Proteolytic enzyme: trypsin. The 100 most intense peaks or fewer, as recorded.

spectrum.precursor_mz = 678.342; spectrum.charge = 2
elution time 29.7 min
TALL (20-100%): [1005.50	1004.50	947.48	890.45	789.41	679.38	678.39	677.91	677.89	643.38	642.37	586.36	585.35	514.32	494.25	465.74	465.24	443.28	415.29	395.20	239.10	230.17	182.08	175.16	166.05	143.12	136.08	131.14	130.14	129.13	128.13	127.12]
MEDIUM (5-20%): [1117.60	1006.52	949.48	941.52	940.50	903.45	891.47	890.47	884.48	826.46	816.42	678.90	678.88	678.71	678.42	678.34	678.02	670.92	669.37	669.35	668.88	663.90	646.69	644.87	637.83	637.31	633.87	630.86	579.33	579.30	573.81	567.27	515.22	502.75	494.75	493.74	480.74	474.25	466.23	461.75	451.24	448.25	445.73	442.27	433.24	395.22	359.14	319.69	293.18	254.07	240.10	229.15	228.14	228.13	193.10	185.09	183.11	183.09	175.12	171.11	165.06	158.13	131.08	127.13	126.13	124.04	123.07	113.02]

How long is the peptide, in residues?
12 amino acid residues.

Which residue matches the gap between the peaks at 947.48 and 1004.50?
Taking the difference yields 57.02, in agreement with glycine (G), residue mass 57.02.

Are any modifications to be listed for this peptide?
Yes, it is modified: a TMT 6/10/11-plex tag on the N-terminus and oxidation on M6.

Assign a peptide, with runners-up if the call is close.
[TMT6plex]-NVAAGM[Oxidation]TGGLGY
Certainty: almost certain

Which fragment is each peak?
126.13 is reporter ion, 127.12 is reporter ion, 127.13 is reporter ion, 128.13 is reporter ion, 129.13 is reporter ion, 130.14 is reporter ion, 131.14 is reporter ion, 136.08 is immonium Y, 182.08 is y1, 228.13 is int GGL, 230.17 is whole tag, 239.10 is y2, 415.29 is a2, 443.28 is b2, 466.23 is y5, 514.32 is b3, 567.27 is y6, 585.35 is b4, 642.37 is b5, 669.35 is precursor-H2O^2, 678.34 is precursor^2, 789.41 is b6, 826.46 is b7-CH4SO, 890.45 is b7, 940.50 is b9-CH4SO, 947.48 is b8, 1004.50 is b9, 1005.50 is b9 isotope, 1117.60 is b10

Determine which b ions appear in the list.
b2, b3, b4, b5, b6, b7, b8, b9 and b10.